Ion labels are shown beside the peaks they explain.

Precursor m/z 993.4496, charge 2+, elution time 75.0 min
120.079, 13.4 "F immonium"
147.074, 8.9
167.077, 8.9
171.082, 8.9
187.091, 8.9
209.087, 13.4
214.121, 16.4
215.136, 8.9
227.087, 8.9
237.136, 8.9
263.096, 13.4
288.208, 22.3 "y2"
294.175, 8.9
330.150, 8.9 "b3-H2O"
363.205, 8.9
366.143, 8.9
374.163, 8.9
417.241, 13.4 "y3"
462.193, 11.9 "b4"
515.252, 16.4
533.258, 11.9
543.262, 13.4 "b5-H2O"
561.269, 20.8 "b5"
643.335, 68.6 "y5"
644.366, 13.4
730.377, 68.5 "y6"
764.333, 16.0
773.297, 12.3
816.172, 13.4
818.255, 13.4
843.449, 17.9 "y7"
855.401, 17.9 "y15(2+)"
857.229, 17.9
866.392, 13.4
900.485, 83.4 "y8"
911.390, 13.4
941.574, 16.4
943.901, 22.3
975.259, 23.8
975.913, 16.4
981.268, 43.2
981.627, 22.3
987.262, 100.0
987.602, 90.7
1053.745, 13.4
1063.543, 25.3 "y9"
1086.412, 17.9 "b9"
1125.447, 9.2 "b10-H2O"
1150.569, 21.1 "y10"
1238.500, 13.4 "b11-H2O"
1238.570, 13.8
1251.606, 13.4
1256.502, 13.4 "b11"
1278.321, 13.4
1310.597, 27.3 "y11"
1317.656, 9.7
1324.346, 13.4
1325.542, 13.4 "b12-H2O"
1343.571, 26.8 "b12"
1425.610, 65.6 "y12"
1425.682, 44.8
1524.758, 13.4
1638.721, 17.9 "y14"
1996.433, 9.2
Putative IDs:
1. EFANVDC(cam)SYGLSPEELR (0.99)
Molecular formula: C85H128N22O31S; Calculated monoisotopic mass: 1984.8837 Da; Intensity explained: 45%; Bonds covered: 13 of 16; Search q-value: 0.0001

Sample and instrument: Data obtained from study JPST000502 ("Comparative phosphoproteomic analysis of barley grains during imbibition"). The study asks how after-ripening, which reduces grain dormancy, changes phosphosignaling in barley embryos during water imbibition. Freshly harvested and after-ripened half-grains were imbibed for 0, 1, 3 and 10 h, and the phosphoproteomes of the dissected embryos were compared. Sample details: organism: Hordeum vulgare; strain: Golden Promise; material: embryo; extract: phosphopeptide enrichment (HAMMOC, titania). Digestion enzyme: trypsin. MS used: TripleTOF 5600.